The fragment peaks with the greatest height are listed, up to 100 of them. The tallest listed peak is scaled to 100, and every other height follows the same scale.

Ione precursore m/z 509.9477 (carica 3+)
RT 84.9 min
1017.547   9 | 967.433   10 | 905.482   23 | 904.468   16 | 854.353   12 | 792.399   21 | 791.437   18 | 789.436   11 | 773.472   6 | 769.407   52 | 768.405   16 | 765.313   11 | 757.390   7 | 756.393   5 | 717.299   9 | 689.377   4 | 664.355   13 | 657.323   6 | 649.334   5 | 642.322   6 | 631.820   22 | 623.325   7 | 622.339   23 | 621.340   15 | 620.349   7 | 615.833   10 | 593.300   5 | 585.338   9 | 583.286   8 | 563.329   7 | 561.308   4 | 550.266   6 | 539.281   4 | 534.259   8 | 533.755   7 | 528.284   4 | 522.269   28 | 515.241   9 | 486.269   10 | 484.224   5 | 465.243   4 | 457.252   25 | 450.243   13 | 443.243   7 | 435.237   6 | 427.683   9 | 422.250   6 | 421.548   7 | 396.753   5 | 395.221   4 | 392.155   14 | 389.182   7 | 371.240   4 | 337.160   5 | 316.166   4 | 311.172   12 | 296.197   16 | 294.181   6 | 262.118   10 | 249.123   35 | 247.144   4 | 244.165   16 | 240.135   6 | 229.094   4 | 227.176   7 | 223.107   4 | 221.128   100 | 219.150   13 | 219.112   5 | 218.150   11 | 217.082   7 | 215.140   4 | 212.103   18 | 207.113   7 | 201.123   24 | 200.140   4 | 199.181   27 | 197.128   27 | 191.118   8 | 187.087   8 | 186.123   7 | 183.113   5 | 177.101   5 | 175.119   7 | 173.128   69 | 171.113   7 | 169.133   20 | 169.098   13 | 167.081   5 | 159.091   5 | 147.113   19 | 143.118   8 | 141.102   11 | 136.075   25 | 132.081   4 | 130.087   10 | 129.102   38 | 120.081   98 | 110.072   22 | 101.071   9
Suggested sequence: SIPNVLDGFKPGQR
How sure: high
Modifications: none; Formula: C68H110N20O20; Precursor error: +0.5 ppm; Measured neutral mass: 1526.821 Da
Marked peaks:
m/z 101.071: imm Q
m/z 120.081: imm F
m/z 173.128: a(2)
m/z 175.119: y(1)
m/z 183.113: b(2)-H2O
m/z 201.123: b(2)
m/z 311.172: internal PNV
m/z 395.221: y(7)²⁺
m/z 443.243: y(12)³⁺
m/z 457.252: y(4)
m/z 539.281: internal PNVLD
m/z 615.833: y(11)²⁺
m/z 664.355: y(12)²⁺
m/z 789.436: y(7)
m/z 904.468: y(8)
m/z 1017.547: y(9)

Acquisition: Digestion: trypsin. Peptides were fragmented with HCD.